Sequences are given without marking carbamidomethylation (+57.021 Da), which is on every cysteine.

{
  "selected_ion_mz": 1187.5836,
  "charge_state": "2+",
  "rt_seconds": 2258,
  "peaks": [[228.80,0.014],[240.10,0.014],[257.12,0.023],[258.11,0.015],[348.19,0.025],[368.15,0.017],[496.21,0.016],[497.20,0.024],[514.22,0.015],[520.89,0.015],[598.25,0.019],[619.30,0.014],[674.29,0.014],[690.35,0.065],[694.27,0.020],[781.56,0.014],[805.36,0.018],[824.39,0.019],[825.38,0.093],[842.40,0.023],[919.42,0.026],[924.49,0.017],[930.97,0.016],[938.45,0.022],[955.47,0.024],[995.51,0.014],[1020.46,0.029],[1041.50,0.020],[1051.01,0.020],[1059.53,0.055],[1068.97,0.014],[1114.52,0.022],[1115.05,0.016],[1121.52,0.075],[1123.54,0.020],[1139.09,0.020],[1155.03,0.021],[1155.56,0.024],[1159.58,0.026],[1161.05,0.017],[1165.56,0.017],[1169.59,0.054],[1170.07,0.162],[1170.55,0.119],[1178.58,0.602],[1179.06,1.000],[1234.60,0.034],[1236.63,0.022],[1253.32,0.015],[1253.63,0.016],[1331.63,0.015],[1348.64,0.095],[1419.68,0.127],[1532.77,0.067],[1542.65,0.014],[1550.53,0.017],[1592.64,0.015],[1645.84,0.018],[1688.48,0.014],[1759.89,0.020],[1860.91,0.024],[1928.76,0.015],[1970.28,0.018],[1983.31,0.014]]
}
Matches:
1) QQQETNLLANLTTNDARDNSK 0.99
Formula: C95H160N32O39
Theoretical neutral mass: 2373.1520 Da
Mass error: +0.3 ppm
Matched intensity: 80%
Cleavages seen: 18 of 20
Explained peaks: y_3 (348.19), y_5 (619.30), y_6 (690.35), y_7 (805.36), y_8 (919.42), y_9 (1020.46), y_10 (1121.52), y_11 (1234.60), y_12 (1348.64), y_13 (1419.68), y_14 (1532.77), y_15 (1645.84), y_16 (1759.89), y_17 (1860.91), y_17++ (930.97), y_18++ (995.51), y_19++ (1059.53), y_20++ (1123.54), b_2 (257.12), b_4 (514.22), b_7 (842.40), b_8 (955.47), b_11 (1253.63), b_20++ (1114.52), y_12-NH3 (1331.63), y_19-NH3++ (1051.01), y_20-NH3++ (1115.05), b_2-NH3 (240.10), b_3-NH3 (368.15), b_4-H2O (496.21), b_4-NH3 (497.20), b_5-NH3 (598.25), b_7-H2O (824.39), b_7-NH3 (825.38), b_8-NH3 (938.45), b_11-NH3 (1236.63), precursor-H2O++ (1178.58), precursor-NH3++ (1179.06), internal QE (258.11)

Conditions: The sample: run type: standard. Fragmentation: HCD. The peptides are synthetic standards.